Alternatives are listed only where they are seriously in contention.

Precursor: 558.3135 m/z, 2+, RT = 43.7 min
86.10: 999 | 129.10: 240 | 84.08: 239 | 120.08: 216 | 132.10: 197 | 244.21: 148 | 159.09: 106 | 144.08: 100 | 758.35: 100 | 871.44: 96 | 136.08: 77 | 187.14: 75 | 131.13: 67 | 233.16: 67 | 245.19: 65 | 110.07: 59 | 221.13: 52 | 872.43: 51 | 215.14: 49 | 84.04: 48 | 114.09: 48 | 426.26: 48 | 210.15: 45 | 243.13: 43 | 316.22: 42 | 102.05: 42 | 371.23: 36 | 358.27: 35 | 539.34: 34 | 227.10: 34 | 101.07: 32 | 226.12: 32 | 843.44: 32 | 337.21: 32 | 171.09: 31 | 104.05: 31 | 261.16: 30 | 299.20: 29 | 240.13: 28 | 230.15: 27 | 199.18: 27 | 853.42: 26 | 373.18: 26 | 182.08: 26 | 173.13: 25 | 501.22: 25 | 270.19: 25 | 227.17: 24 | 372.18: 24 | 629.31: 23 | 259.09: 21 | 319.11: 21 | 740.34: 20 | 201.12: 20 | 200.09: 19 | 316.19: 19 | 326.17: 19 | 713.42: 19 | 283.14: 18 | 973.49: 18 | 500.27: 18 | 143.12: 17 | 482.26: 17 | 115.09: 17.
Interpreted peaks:
imm. E-H2O	84.04
imm. K-NH3	84.08
imm. L/I	86.10
imm. E	102.05
y1-H2O	114.09
y1	132.10
y2-H2O	227.17
a2	230.15
b2-H2O	240.13
y2	245.19
y3	358.27
b3	371.23
ELE internal	372.18
b4-H2O	482.26
b4	500.27
ELEE internal	501.22
b5	629.31
b6-H2O	740.34
b6	758.35
a7	843.44
b7-H2O	853.42
b7	871.44
Interpretation: KELEEELLL
Assignment confidence: 0.99
Calculated monoisotopic mass: 1114.6122 Da
Bonds covered: 6 of 8
Protein match: Breast cancer anti-estrogen resistance protein 3 (BCAR3, O75815)
Location: 136-144
Order not fixed by the main ion series: K1-L3

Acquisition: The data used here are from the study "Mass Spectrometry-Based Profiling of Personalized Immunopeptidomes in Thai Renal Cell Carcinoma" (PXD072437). The sample was prepared from Homo sapiens. Recorded for this sample: material: kidney tumour tissue; clinical group: renal cell carcinoma; extract: HLA class I immunopeptides (W6/32 immunoprecipitation); fraction: 6. No digest: the peptides were measured without adding a protease. These spectra were measured on Q Exactive HF.